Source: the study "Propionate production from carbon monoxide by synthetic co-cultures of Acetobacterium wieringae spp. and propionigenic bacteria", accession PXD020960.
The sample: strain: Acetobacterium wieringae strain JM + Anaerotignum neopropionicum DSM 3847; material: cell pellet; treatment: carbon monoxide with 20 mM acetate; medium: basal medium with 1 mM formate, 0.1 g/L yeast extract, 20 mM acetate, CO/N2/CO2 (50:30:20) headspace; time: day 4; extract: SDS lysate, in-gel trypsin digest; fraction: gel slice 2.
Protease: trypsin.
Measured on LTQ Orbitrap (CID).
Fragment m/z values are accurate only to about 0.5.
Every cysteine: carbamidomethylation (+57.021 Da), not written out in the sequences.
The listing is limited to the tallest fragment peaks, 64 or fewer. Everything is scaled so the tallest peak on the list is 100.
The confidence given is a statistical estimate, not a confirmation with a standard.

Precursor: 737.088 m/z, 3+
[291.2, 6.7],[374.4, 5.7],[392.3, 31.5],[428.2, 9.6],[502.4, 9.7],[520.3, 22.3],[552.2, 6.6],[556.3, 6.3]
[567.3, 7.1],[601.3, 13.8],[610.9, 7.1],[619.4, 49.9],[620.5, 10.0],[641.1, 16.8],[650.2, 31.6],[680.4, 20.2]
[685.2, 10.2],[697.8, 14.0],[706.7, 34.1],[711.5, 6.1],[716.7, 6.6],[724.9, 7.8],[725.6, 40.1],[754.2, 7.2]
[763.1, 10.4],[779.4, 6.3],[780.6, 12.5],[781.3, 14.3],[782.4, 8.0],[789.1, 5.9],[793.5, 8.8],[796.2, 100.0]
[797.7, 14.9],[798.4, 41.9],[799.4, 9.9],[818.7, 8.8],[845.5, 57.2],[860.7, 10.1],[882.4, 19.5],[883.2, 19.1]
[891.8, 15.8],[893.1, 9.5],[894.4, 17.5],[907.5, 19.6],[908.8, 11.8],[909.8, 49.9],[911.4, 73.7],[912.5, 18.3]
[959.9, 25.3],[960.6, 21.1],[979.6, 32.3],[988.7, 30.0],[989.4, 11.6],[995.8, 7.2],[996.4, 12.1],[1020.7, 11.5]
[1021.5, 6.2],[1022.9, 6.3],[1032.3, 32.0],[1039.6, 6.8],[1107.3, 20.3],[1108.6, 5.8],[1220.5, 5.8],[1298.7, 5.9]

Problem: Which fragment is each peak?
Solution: 291.2 [y3]; 392.3 [y4]; 520.3 [y5]; 619.4 [y6]; 860.7 [y8]; 989.4 [y9]; 1298.7 [y12]; 650.2 [y12++]; 706.7 [y13++]; 763.1 [y14++]; 891.8 [y16++]; 428.2 [b4]; 556.3 [b5]; 685.2 [b6]; 798.4 [b7]; 911.4 [b8]; 1220.5 [b11]; 610.9 [b11++]; 796.2 [b14++]; 845.5 [b15++]; 909.8 [b16++]; 959.9 [b17++]; 988.7 [b18++]; 1032.3 [b19++]; 754.2 [y14-H2O++]; 818.7 [y15-H2O++]; 1039.6 [y19-H2O++]; 780.6 [b7-H2O]; 781.3 [b7-NH3]; 894.4 [b8-NH3]; 979.6 [b18-H2O++]; 601.3 [y11++ or y6-H2O]; 620.5 [y6 isotope]; 782.4 [b7-NH3 isotope]; 799.4 [b7 isotope]; 912.5 [b8 isotope]

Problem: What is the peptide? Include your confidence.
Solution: ISNIQEILPVLEQIVQTGSK
Assignment confidence: 99%

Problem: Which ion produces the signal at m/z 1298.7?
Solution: Peak at m/z 1298.7, assigned y12: the last 12 residues (PVLEQIVQTGSK), charge 1+.

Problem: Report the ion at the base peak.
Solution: The ion observed at m/z 796.2 is b14++. It represents the first 14 residues (ISNIQEILPVLEQI), charge 2+.